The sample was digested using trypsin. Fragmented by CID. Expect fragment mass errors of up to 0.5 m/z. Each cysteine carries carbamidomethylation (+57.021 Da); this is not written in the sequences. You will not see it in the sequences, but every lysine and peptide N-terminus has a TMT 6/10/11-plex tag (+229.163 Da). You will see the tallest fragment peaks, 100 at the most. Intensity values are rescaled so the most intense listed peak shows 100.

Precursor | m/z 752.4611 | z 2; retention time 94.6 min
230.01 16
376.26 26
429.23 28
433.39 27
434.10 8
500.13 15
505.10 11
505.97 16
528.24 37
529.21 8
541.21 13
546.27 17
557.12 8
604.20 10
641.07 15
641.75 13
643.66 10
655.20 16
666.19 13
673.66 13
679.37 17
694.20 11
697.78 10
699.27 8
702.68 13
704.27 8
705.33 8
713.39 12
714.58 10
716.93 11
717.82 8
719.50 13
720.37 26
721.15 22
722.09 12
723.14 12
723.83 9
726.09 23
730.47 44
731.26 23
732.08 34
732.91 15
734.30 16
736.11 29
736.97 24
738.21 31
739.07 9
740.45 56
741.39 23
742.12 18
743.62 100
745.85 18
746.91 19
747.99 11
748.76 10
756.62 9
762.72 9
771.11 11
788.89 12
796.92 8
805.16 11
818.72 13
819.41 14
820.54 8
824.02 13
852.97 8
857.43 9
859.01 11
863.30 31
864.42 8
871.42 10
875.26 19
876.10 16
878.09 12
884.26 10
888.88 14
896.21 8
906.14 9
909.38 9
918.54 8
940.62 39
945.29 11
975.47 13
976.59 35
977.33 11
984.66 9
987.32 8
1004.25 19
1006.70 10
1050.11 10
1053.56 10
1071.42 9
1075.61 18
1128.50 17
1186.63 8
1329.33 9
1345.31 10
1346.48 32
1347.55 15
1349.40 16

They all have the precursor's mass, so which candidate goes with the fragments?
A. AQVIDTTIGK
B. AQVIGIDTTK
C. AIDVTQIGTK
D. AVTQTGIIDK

Which one? A, AQVIDTTIGK.

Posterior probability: 99%
Marked peaks: 376.26 y1, 433.39 y2, 546.27 y3, 863.30 y6, 976.59 y7, 1075.61 y8, 429.23 b2, 528.24 b3, 756.62 b5, 857.43 b6, 1071.42 b8, 1128.50 b9, 1186.63 y9-17, 940.62 b7-18, 1053.56 b8-18, 743.62 precursor-18^2+, 529.21 b3 iso1, 864.42 y6 iso1